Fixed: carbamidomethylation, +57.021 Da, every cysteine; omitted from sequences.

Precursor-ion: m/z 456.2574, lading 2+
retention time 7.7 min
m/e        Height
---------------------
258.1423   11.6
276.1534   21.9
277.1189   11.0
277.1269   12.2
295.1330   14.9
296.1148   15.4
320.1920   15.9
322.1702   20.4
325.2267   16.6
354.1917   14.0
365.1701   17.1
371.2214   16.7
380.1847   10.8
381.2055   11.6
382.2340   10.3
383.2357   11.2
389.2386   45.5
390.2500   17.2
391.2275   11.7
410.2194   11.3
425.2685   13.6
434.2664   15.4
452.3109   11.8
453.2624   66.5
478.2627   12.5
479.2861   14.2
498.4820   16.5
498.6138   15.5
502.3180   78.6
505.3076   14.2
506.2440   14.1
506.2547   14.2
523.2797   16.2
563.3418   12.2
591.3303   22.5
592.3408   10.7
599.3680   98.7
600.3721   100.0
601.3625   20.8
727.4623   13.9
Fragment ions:
  276.1534 y2
  389.2386 y3
  502.3180 y4
  599.3680 y5
  523.2797 b5
  258.1423 y2-H2O
  371.2214 y3-H2O
  295.1330 b3-H2O
  506.2547 b5-NH3
  453.2624 int(PLLE)
Potential peptides:
* SPQPLLEK: fairly confident
Calculated mass: 910.5124 Da
Precursor mass error: -13.3 ppm
Explained intensity: 43%
Bond coverage: 4 of 7
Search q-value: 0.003
Precursor neutral mass: 910.500 Da
Order taken from the database: S1-Q3, E7-K8

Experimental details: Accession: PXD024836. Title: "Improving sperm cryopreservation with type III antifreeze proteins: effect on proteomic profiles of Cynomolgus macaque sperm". Experimental condition: organism: Macaca fascicularis; material: sperm. Protease used: trypsin. Spectrometer: timsTOF Pro.